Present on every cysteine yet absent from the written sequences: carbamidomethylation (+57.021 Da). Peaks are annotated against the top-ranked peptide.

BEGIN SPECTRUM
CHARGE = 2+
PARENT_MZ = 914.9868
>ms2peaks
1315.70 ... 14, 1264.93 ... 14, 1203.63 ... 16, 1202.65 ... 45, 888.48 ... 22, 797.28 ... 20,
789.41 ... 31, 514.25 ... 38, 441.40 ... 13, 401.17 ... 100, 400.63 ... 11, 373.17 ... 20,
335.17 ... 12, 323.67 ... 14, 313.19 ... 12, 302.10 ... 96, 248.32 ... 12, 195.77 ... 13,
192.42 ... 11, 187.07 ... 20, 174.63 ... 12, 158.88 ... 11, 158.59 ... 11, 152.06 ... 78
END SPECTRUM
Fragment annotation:
ion	m/z
b2	187.07
b3	302.10
y3-NH3	373.17
b4	401.17
b5	514.25
y7	789.41
y8	888.48
y11	1202.65
Candidate: DADVLINSIVSAQLNEK [0.90]
Theoretical neutral mass: 1827.9578 Da; Mass error: +0.7 ppm; Precursor neutral mass: 1827.959 Da; Residues whose order the peaks leave open: D1-A2, N7-I9, S11-K17

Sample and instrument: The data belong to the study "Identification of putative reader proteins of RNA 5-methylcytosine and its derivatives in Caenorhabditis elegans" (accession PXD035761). Taxon: Caenorhabditis elegans. Sample details: material: whole worm lysate, RNA bait pulldown; time: gravid adult; medium: NGM plates with E. coli HB101. enzyme=trypsin. Recorded on Q Exactive. These are deconvoluted peaks, so an ion of higher charge, the precursor included, can appear at its 1+ m/z.